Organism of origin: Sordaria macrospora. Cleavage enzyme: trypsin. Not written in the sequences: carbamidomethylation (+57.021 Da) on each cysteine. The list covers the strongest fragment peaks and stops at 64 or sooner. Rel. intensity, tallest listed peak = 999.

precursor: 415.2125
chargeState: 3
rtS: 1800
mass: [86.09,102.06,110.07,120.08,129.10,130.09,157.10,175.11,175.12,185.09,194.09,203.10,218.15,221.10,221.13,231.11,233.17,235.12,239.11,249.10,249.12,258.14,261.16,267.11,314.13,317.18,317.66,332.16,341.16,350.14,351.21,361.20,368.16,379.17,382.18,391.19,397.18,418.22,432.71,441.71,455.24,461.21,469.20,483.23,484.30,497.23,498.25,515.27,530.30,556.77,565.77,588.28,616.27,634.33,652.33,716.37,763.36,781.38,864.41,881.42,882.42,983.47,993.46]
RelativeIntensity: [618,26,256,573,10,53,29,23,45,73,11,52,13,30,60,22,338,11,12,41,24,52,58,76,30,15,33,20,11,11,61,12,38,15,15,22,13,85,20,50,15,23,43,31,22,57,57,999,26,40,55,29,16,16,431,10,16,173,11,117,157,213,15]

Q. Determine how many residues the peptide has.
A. Residue count: 10.

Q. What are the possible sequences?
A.
- LFTTEHPGWR | almost certain, 99%

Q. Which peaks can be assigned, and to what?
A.
515.27: y4
120.08: Imm-F
652.33: y5
233.17: a2
110.07: Imm-H
983.47: y8
781.38: y6
882.42: y7
418.22: y3
267.11: internal EH
185.09: internal TT-H2O
221.13: internal FT-CO
261.16: b2
498.25: y4-NH3
565.77: y9++
258.14: y4++
203.10: internal TT
441.71: y7++
175.12: y1
469.20: internal TTEH
249.10: internal EH-H2O
556.77: y9-H2O++
368.16: internal TEH
483.23: y8-H2O++
102.06: Imm-E
249.12: internal FT
175.11: internal TT-CO
231.11: internal FT-H2O
391.19: y6++
432.71: y7-H2O++
763.36: y6-H2O
382.18: y6-H2O++
239.11: internal EH-CO
361.20: y2
350.14: internal TEH-H2O
341.16: internal PGW
235.12: internal HP
864.41: y7-H2O

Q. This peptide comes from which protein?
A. Uncharacterized protein (SMACR_05922, A0A8S9A0C2), residues 589 to 598.

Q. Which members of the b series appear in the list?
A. b2.

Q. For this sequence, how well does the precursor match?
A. Calculated m/z: 415.2121; error: +0.9 ppm.

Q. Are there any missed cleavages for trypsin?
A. None were missed.